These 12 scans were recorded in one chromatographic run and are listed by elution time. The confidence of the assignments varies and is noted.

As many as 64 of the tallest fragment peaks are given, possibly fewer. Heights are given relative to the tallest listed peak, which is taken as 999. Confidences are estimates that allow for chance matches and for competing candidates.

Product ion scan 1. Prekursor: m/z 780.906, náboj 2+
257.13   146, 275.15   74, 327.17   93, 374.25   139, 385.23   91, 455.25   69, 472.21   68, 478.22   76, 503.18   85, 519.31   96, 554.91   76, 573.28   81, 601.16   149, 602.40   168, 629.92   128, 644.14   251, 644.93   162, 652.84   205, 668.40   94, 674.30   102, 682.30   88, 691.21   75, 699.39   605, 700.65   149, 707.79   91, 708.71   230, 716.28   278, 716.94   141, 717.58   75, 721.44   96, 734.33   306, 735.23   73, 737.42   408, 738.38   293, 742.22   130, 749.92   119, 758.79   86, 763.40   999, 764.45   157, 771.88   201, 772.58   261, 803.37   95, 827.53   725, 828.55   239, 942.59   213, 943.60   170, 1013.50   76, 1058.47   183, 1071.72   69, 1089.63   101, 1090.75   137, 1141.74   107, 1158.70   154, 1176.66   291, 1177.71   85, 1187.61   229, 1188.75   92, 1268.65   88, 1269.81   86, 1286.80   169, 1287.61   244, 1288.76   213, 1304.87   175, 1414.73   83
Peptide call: (+57.02)-AQQSFDKPVEVQK
Estimated confidence: 0.90
Runners-up: none close
Backbone bonds with an ion: 12 of 12
Labelled peaks: y7+ at 827.53; y6+ at 699.39; b6+ at 734.33; y10+ at 1176.66; b6-H2O+ at 716.28; y7+ isotope at 828.55; b10+ at 1187.61; y8+ at 942.59; y11++ at 652.84; p-H2O++ at 771.88; b9+ at 1058.47; y11+ at 1304.87; b11+ or y11-H2O+ at 1286.80; y5+ at 602.40; b2+ at 257.13; y12++ at 716.94; y3+ at 374.25; y9+ at 1089.63; b10+ isotope at 1188.75; b3+ at 385.23; b11-H2O+ at 1268.65; b11-H2O+ isotope at 1269.81; y10+ isotope at 1177.71; y4+ at 503.18; b12+ at 1414.73; y2+ at 275.15; b6+ isotope at 735.23; b4-NH3+ at 455.25; y9-H2O+ at 1071.72; b4+ at 472.21

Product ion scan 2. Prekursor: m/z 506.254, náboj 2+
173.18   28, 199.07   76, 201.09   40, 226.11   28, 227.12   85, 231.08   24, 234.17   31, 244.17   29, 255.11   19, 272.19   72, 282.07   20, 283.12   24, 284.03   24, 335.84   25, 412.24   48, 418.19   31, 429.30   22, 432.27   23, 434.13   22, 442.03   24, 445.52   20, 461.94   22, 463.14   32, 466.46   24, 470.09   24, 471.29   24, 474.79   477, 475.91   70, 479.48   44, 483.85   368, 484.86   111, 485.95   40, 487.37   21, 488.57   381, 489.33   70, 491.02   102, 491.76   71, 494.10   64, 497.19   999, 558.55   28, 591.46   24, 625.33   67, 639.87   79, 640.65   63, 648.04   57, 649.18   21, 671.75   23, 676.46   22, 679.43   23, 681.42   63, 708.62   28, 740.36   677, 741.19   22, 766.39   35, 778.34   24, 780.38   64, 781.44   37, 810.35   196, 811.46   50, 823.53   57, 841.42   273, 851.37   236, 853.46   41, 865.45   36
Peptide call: (+57.02)-LTDEYVSK
Estimated confidence: 0.80
Runners-up: none close
Labelled peaks: p-H2O++ at 497.19; y6+ at 740.36; y7+ at 841.42; b2+ at 272.19; y5+ at 625.33; b7+ at 865.45; y2+ at 234.17; a2+ at 244.17; b6+ at 778.34; b5+ at 679.43; y6+ isotope at 741.19

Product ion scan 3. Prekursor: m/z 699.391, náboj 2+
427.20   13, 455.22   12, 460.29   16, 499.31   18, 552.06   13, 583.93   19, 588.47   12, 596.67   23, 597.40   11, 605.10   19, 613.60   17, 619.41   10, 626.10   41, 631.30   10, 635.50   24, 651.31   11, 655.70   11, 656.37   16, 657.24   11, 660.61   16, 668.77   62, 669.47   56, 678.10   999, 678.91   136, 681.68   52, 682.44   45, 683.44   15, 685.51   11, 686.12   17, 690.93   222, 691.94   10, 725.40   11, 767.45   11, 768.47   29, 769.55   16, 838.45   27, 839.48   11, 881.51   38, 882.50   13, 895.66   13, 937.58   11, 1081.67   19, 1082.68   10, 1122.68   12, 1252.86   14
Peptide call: STQTVIHK(+43.01)ALEK
Estimated confidence: 0.80
Runners-up: none close
Labelled peaks: y7+ at 881.51; y6+ at 768.47; y6+ isotope at 769.55; y7+ isotope at 882.50

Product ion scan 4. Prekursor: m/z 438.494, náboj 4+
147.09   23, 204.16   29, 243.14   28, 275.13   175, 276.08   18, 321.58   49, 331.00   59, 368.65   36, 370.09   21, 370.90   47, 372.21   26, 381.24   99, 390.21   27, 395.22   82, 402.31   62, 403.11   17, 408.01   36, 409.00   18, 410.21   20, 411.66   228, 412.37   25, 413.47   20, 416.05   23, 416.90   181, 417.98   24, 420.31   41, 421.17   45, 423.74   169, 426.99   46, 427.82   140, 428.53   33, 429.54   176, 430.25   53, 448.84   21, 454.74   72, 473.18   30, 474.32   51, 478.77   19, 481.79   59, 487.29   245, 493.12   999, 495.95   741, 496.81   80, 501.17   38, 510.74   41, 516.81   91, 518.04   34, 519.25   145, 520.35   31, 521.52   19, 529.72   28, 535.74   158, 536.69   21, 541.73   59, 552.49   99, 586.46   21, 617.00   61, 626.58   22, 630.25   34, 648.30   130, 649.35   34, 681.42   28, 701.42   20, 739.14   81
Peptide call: (+43.01)-RIGITRLHLEEDAGK
Estimated confidence: 0.80
Runners-up: none close
Labelled peaks: b12+++ at 493.12; b8++ at 495.95; b10+++ at 411.66; y3+ at 275.13; y11+++ at 423.74; b14+++ at 535.74; y5+ at 519.25; y6+ at 648.30; y7++ at 381.24; b9++ at 552.49; b13+++ at 516.81; b12++ at 739.14; y6+ isotope at 649.35; y6-H2O+ at 630.25; y5+ isotope at 520.35; y2+ at 204.16; y4+ at 390.21; y1+ at 147.09; b3+ at 370.09

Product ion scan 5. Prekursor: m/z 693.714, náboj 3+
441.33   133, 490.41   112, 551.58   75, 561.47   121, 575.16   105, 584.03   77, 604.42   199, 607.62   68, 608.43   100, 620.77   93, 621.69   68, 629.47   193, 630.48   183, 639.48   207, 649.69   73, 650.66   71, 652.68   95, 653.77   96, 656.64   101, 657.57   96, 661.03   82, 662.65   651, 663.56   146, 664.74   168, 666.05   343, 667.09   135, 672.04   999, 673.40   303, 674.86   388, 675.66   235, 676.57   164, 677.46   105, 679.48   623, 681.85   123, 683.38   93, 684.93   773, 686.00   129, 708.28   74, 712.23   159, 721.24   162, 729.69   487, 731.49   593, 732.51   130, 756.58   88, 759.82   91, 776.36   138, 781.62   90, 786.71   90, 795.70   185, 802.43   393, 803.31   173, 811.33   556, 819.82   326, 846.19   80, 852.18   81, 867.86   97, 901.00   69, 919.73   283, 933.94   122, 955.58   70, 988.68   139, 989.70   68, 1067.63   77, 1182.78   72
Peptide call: ESELYSLRK(+43.01)QAGIAPVFK
Estimated confidence: 0.90
Runners-up: none close
Backbone bonds with an ion: 9 of 17
Labelled peaks: y7+ at 731.49; y14++ at 811.33; y13++ at 729.69; y8+ at 802.43; b11++ at 674.86; b11-H2O++ at 666.05; b10++ at 639.48; y11++ at 629.47; b14++ at 795.70; y8+ isotope at 803.31; y7+ isotope at 732.51; y5+ at 561.47; y4+ at 490.41; y15++ at 867.86; b13++ at 759.82; y10++ at 551.58

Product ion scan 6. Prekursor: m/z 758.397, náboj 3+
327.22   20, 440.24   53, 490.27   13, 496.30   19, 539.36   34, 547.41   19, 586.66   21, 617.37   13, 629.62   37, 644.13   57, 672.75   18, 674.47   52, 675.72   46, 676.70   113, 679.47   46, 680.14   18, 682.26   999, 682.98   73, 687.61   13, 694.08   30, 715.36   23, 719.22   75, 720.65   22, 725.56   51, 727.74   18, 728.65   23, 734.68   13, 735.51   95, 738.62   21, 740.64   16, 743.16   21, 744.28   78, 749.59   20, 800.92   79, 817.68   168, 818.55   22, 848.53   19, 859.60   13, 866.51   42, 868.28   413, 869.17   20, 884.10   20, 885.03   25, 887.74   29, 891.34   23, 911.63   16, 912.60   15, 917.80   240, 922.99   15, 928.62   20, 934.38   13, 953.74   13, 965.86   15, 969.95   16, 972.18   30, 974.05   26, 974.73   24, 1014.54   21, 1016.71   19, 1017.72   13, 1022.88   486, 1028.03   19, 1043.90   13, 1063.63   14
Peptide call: (+43.01)-GEPLVTLYANRENVDEVIAK
Estimated confidence: 0.85
Runners-up: none close
Backbone bonds with an ion: 10 of 19
Labelled peaks: y18+++ at 682.26; y18++ at 1022.88; y15++ at 868.28; y16++ at 917.80; y14++ at 817.68; b7-H2O+ at 735.51; b4+ at 440.24; y6+ at 674.47; y12++ at 679.47; b11++ at 629.62; b5+ at 539.36; b17++ at 972.18; b12++ at 694.08; y8+ at 887.74; y17++ at 974.05

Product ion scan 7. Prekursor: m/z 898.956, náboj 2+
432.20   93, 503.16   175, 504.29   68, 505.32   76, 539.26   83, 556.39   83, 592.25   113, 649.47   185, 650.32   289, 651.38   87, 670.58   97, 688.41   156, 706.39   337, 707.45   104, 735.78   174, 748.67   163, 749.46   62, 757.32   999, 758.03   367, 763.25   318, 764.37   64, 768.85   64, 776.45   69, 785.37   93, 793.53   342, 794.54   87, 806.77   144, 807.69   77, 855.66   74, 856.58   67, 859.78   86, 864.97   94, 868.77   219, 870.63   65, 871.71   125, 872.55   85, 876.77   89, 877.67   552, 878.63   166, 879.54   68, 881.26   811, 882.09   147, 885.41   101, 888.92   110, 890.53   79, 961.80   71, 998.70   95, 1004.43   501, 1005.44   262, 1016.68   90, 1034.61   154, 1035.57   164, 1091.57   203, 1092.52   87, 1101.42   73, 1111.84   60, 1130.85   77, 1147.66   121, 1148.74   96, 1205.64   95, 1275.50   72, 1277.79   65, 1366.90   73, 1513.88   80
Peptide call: (+43.01)-SSDVAFLQLSGGSTGLSK
Estimated confidence: 0.90
Runners-up: none close
Backbone bonds with an ion: 9 of 17
Labelled peaks: b9+ at 1004.43; y9+ at 793.53; y8+ at 706.39; b7+ at 763.25; b6+ at 650.32; b9+ isotope at 1005.44; b10+ at 1091.57; y7+ at 649.47; b5+ at 503.16; y8-H2O+ at 688.41; y11+ at 1034.61; y12+ at 1147.66; y6+ at 592.25; y8+ isotope at 707.45; y12+ isotope at 1148.74; b12+ at 1205.64; b4+ at 432.20; y9+ isotope at 794.54; b10+ isotope at 1092.52; b6+ isotope at 651.38; y5+ at 505.32; b13-NH3+ at 1275.50; y9-NH3+ at 776.45; b5+ isotope at 504.29; y13-NH3+ at 1277.79; b7+ isotope at 764.37

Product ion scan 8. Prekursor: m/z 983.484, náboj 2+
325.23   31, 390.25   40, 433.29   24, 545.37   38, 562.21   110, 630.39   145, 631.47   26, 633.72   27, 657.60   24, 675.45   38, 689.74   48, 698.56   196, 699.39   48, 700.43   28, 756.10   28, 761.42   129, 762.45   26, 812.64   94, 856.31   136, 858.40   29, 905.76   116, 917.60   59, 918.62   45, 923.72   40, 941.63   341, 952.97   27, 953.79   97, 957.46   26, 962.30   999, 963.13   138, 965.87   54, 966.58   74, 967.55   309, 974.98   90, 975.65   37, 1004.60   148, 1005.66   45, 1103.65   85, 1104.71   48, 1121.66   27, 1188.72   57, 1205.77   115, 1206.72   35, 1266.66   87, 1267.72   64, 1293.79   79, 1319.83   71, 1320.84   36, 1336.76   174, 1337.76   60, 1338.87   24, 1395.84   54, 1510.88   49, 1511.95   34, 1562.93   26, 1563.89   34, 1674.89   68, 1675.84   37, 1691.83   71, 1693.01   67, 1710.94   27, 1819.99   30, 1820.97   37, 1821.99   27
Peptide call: (+43.01)-LVSLDEYVSRMPEEQK
Estimated confidence: 0.90
Runners-up: none close
Backbone bonds with an ion: 14 of 15
Labelled peaks: y11++ at 698.56; b11+ at 1336.76; y8+ at 1004.60; y5+ at 630.39; y14++ at 856.31; y6+ at 761.42; y15++ at 905.76; b10+ at 1205.77; y13++ at 812.64; y10+ at 1266.66; y9+ at 1103.65; b11-NH3+ at 1319.83; b14+ at 1691.83; b14-NH3+ at 1674.89; b14+ isotope at 1693.01; y10+ isotope at 1267.72; b11+ isotope at 1337.76; y7+ at 917.60; b10-NH3+ at 1188.72; y11+ at 1395.84; y12+ at 1510.88; y9+ isotope at 1104.71; y8+ isotope at 1005.66; b14-NH3+ isotope at 1675.84; b15+ isotope at 1820.97; b11-NH3+ isotope at 1320.84; b10+ isotope at 1206.72; y12+ isotope at 1511.95; b3-H2O+ at 325.23; b15+ at 1819.99; b6+ at 700.43; y12++ at 756.10; y14+ at 1710.94; y5+ isotope at 631.47; y6+ isotope at 762.45; b13+ at 1562.93

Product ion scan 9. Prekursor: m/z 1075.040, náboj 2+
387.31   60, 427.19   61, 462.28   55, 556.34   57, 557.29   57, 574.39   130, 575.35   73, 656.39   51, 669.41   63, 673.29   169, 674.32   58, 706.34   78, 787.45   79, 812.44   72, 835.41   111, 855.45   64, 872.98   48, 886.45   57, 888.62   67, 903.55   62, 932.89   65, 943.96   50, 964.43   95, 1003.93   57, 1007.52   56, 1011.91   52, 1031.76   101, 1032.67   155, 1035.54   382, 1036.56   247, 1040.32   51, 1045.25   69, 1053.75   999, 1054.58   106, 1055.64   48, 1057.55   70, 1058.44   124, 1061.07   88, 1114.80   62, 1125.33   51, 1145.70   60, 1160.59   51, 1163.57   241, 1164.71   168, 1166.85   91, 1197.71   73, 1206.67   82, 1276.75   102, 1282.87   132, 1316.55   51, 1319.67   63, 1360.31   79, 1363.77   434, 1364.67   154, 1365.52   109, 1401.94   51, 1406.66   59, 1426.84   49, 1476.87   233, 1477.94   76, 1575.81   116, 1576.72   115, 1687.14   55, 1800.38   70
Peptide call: (+43.01)-GSVSAEVISLKAEEMIEEGK
Estimated confidence: 0.75
Runners-up: none close
Labelled peaks: y12+ at 1363.77; y9+ at 1035.54; y9+ isotope at 1036.56; y10+ at 1163.57; y13+ at 1476.87; b7+ at 673.29; y10+ isotope at 1164.71; y12+ isotope at 1364.67; b6+ at 574.39; y14+ at 1575.81; y14+ isotope at 1576.72; y7+ at 835.41; y11+ at 1276.75; y8+ at 964.43; y6+ at 706.34; y13+ isotope at 1477.94; y16++ at 888.62; b9-H2O+ at 855.45; b11+ at 1114.80; b5-H2O+ at 427.19; y10-H2O+ at 1145.70; b7+ isotope at 674.32; b6-H2O+ at 556.34; y4+ at 462.28; b14-NH3+ at 1426.84

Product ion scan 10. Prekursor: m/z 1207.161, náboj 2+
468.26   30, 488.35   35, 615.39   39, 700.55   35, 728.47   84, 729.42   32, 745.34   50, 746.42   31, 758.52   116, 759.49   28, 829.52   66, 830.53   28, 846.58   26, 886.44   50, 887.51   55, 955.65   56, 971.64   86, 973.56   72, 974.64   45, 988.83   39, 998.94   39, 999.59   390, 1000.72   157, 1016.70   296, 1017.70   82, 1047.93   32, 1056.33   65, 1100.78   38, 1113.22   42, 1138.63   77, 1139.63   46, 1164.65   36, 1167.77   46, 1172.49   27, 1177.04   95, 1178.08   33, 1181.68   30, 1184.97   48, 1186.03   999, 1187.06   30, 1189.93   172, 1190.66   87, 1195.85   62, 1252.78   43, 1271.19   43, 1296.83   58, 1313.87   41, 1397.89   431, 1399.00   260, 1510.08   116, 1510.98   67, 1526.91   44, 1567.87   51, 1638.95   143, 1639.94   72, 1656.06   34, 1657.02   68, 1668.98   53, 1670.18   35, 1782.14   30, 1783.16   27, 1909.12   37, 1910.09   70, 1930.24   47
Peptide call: (+43.01)-RGVEFLTGLPVTNVEGNVIDLK
Estimated confidence: 0.35
Runners-up: none close
Labelled peaks: y13+ at 1397.89; b9-NH3+ at 999.59; b9+ at 1016.70; y13+ isotope at 1399.00; b9-NH3+ isotope at 1000.72; b15-NH3+ at 1638.95; b14-NH3+ at 1510.08; y7+ at 758.52; b6-NH3+ at 728.47; b9+ isotope at 1017.70; b15-NH3+ isotope at 1639.94; b7-NH3+ at 829.52; b11-NH3+ at 1195.85; b12-NH3+ at 1296.83; y8+ at 887.51; y16+ at 1668.98; y15+ at 1567.87; b8-NH3+ at 886.44; b6+ at 745.34; b14+ at 1526.91; b12+ at 1313.87; b5-NH3+ at 615.39; y10+ at 1100.78; b18-NH3+ at 1909.12; y16+ isotope at 1670.18; y4+ at 488.35; b15+ at 1656.06; b6-NH3+ isotope at 729.42; b6+ isotope at 746.42; y17+ at 1782.14; b4-NH3+ at 468.26; b7-NH3+ isotope at 830.53; y7+ isotope at 759.49; y17+ isotope at 1783.16; b7+ at 846.58

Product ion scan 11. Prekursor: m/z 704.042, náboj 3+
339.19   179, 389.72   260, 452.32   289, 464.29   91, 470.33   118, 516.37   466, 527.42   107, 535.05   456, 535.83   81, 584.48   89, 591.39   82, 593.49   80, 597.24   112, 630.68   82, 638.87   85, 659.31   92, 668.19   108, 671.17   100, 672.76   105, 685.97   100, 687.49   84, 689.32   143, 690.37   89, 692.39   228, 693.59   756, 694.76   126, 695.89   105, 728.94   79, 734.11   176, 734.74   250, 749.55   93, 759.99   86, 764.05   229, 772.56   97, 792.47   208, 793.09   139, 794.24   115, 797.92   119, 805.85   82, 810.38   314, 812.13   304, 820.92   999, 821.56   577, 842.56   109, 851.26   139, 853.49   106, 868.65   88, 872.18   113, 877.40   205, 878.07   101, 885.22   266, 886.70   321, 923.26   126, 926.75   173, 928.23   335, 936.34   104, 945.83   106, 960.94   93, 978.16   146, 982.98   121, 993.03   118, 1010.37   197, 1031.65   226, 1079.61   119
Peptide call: (+43.01)-IVTIGGGSSYTPELVEGFIK
Estimated confidence: 0.80
Runners-up: none close
Labelled peaks: y16++ at 820.92; y9++ at 516.37; y18++ at 928.23; y16-H2O++ at 812.13; b4-H2O+ at 452.32; y14++ at 764.05; y6+ at 692.39; y9+ at 1031.65; y15++ at 792.47; y17++ at 877.40; b3-H2O+ at 339.19; b11+ at 1079.61; b4+ at 470.33; b5+ at 527.42; y4+ at 464.29; b6+ at 584.48; y5+ at 593.49

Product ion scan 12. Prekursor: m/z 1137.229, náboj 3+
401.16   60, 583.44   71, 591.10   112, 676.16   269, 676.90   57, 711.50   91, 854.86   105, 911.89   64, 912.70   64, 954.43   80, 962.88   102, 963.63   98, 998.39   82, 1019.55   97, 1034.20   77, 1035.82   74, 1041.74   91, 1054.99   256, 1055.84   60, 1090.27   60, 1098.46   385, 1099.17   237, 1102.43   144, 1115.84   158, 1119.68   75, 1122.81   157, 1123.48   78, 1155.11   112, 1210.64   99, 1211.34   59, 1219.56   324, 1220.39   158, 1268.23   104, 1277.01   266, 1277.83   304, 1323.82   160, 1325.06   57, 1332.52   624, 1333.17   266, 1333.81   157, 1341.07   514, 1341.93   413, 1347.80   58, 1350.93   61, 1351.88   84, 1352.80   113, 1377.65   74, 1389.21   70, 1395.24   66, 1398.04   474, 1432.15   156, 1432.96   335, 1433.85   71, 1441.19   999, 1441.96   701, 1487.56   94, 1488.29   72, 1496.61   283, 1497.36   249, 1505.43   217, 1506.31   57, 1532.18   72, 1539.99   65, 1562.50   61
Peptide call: ATDLQSIQDEISALTDEIDGISNRTEFN(+0.98)GKK
Estimated confidence: 0.80
Runners-up: ATDLQSIQDEISALTDEIDGISN(+0.98)RTEFNGKK (0.10)
Too few site-determining ions to place the modification firmly.
Labelled peaks under the best match: y26++ at 1441.19; y24++ at 1341.07; y25++ at 1398.04; y20++ at 1098.46; y22++ at 1219.56; y23++ at 1277.01; y19++ at 1054.99; y27++ at 1505.43; y12-H2O+ at 1333.81; y21++ at 1155.11; y15++ at 854.86; y23-H2O++ at 1268.23; y17++ at 962.88; y22-H2O++ at 1210.64; y18++ at 1019.55; y28+++ at 1041.74; b7-H2O+ at 711.50; y12+ at 1351.88; b28++ at 1539.99; y16++ at 912.70; b4+ at 401.16

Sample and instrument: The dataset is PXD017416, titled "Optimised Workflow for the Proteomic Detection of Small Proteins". Derived from Bacillus subtilis subsp. subtilis str. 168. It compares small protein enrichment on small-pore solid phase material, alternative proteases to trypsin (Lys-C, Arg-C, chymotrypsin) and a proteogenomic search database, and applies the protocol to cells grown under 14 conditions. Conditions of this sample: strain: 168 trp+; material: cells; extract: Lys-C digest; method: LTQ Orbitrap Elite, CID. Digest: trypsin. Dissociation method: CID. The fragment scans are low resolution (about ±0.5 m/z).